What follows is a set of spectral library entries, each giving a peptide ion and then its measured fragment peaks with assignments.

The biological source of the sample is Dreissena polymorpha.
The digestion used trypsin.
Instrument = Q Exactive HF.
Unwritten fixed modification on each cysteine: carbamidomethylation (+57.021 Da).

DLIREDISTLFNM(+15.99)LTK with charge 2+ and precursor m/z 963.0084
136.076 = 19
138.055 = 5
147.113 = 17 y1
159.091 = 11
169.134 = 4
173.128 = 24
175.119 = 12
183.149 = 5
199.108 = 5
200.103 = 4
201.124 = 34 a2
204.086 = 5
227.102 = 10
229.119 = 5 b2
230.150 = 11 y2-18
248.160 = 29 y2
258.143 = 5
262.086 = 6 int(NM(+15.99))
304.165 = 4
314.206 = 4 a3
342.203 = 4 b3
361.245 = 14 y3
372.176 = 4
444.284 = 5 y4-64
508.280 = 4 y4
513.256 = 4
558.325 = 6 y5-64
569.809 = 6 b10-18^2
622.326 = 5 y5
626.314 = 5
705.393 = 5 y6-64
742.374 = 27 b6
750.885 = 14
769.391 = 4 y6
773.883 = 4 b13-18^2
782.890 = 5 b13^2
783.387 = 6 b13^2 13C
855.459 = 17 b7
873.491 = 6
896.478 = 6
905.475 = 4
921.997 = 15
931.006 = 100 prec-64^2
939.429 = 4
940.445 = 4
942.489 = 6 b8
953.997 = 5 prec-18^2
999.502 = 5
1025.516 = 5
1043.538 = 21 b9
1128.633 = 10 a10
1156.617 = 39 b10
1264.515 = 6
1265.533 = 6
1275.686 = 13
1303.690 = 25 b11
1389.733 = 5 a12
1390.765 = 4
1417.734 = 23 b12
1500.769 = 10 b13-64
1613.866 = 13 b14-64
1614.828 = 6
1677.874 = 5
1715.917 = 4
Estimated confidence: 0.99

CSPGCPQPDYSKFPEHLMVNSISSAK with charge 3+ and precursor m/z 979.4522
204.087 = 26
210.026 = 11
220.075 = 31 a2
226.119 = 48
242.114 = 10 int(SPG)
248.069 = 23 b2
287.117 = 54
305.182 = 10 y3
315.112 = 100 int(PGC)
325.150 = 9
343.160 = 6
364.161 = 6 int(PEH)
386.148 = 8 int(CPQ)
392.213 = 35 y4
402.145 = 22 b4
419.169 = 9
424.220 = 10
429.192 = 7
442.233 = 8
471.162 = 6
512.237 = 8
540.223 = 30 int(PGCPQ)
562.175 = 10 b5
591.272 = 19 int(PDYSK)
593.814 = 10 y11^2
706.366 = 28 y7
707.361 = 8
717.342 = 8
720.337 = 21
721.327 = 10
738.346 = 19 int(PDYSKF)
752.344 = 9
805.438 = 21 y8
817.357 = 7
886.395 = 10
886.901 = 22
897.425 = 11
936.473 = 49 y9
943.424 = 7
945.452 = 8
957.486 = 19
963.477 = 8
969.493 = 7 y17^2
1020.443 = 98
1049.561 = 31 y10
1075.529 = 48 y19^2
1131.041 = 8 y20-17^2
1171.076 = 7
1183.502 = 57
1186.620 = 25 y11
1188.093 = 40 y21^2
1214.592 = 8
1330.572 = 57
1345.642 = 19
1395.719 = 7
1412.715 = 71 y13
1429.633 = 9
1559.803 = 33 y14
1560.780 = 11
2150.065 = 10 y19
Estimated confidence: 0.99

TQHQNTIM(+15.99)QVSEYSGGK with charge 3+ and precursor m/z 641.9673
136.076 = 68 Imm-Y
147.113 = 28 y1
165.069 = 15
175.118 = 42
212.104 = 9 b2-18
213.186 = 7
223.108 = 10
249.097 = 8
253.093 = 25
261.154 = 27 y3
266.123 = 10 int(QH)
276.101 = 28 int(M(+15.99)Q)
338.147 = 9
345.224 = 12
346.658 = 13 b6-18^2
348.188 = 51 y4
355.663 = 27 b6^2
367.171 = 10 b3
375.167 = 8 int(M(+15.99)QV)
398.208 = 9
410.722 = 15
463.209 = 26
468.714 = 8
511.252 = 62 y5
534.230 = 9
543.289 = 11
609.271 = 13 b5
632.812 = 12
640.292 = 11 y6
692.311 = 33 b6-18
693.301 = 10 b6-17
710.317 = 29 b6
727.324 = 100 y7
805.382 = 10 b7-18
823.411 = 10 b7
826.393 = 37 y8
918.415 = 11
937.420 = 10 y9-17
954.437 = 8
970.440 = 26 b8
971.455 = 8
1037.486 = 15 y10-64
1062.588 = 8
Estimated confidence: 0.99